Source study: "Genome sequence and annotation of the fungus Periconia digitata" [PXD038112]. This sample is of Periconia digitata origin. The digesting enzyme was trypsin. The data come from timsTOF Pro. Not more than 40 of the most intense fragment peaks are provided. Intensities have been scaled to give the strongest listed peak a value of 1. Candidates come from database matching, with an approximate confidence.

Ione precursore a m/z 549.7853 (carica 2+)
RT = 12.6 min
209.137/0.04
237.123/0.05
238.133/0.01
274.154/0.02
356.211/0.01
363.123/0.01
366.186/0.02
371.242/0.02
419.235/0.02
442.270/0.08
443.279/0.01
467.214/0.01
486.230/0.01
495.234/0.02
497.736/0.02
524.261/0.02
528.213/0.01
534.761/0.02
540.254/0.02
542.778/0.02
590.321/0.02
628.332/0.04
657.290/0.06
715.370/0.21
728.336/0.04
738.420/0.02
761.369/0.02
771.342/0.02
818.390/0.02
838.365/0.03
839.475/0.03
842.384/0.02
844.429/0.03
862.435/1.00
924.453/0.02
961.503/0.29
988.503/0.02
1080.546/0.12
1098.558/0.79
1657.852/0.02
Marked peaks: 371.242 y3+; 442.270 y4+; 628.332 y6+; 715.370 y7+; 862.435 y8+; 961.503 y9+; 657.290 b6+; 728.336 b7+; 924.453 b9+; 844.429 y8-H2O+; 366.186 b3-H2O+; 524.261 b5-H2O+; 209.137 a2+; 356.211 a3+; 1098.558 precursor+
Rank 1: HVFSADAPVR
Certainty: 99%
Modified residues: none | Formula: C49H75N15O14 | Share of listed intensity explained: 81% | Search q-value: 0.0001 | From protein: DUF1690-domain-containing protein (PDIGIT_LOCUS12693, A0A9W4UMP8) | Position in protein: 15-24 | Organism: Periconia digitata | Order not shown by the fragments: A5-D6, P8-V9